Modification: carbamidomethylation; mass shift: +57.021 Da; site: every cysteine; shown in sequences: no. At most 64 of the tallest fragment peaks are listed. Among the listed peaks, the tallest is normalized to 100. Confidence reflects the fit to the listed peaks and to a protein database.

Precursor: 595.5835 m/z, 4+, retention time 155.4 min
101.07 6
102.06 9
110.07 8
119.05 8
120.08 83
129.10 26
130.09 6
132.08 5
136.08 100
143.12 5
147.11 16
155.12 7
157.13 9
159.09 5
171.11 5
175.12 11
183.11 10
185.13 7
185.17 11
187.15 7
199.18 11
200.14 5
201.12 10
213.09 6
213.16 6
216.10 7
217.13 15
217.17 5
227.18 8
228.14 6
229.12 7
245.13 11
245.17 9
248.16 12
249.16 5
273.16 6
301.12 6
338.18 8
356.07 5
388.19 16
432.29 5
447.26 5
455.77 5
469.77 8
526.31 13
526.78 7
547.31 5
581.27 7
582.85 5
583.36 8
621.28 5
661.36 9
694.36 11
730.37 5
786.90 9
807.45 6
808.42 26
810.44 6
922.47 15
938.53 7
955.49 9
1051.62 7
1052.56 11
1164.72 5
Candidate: KKPDLENLLLYPFFNDAITK (99%)
Molecular formula: C113H175N25O31 | Monoisotopic mass: 2378.2886 Da | Precursor mass error: +6.8 ppm | Share of listed intensity explained: 67% | Cleavages seen: 12 of 19 | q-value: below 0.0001 | Observed mass: 2378.305 Da
Ions assigned: 102.06 E immonium, 120.08 F immonium, 129.10 b2^2, 130.09 y1-17, 136.08 Y immonium, 147.11 y1, 157.13 AI-28 internal, 185.13 AI internal, 199.18 LL-28 internal, 200.14 NL-28 internal, 201.12 DL-28 internal, 213.09 PD internal, 217.13 PF-28 internal, 227.18 LL internal, 228.14 NL internal, 229.12 DL internal, 245.13 PF internal, 248.16 y2, 301.12 NDA internal, 432.29 y4, 469.77 b8^2, 526.31 b9^2, 526.78 y9^2, 547.31 y5, 582.85 b10^2, 661.36 y6, 807.45 b7-18, 808.42 y7, 938.53 b8, 955.49 y8, 1051.62 b9, 1052.56 y9, 1164.72 b10

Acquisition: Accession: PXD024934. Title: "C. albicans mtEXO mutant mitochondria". organism=Candida albicans. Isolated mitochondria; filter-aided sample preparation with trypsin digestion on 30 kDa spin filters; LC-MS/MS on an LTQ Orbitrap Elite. The sample: material: isolated mitochondria; extract: FASP trypsin digest. The digest was prepared with trypsin. Measured on LTQ Orbitrap Elite (HCD).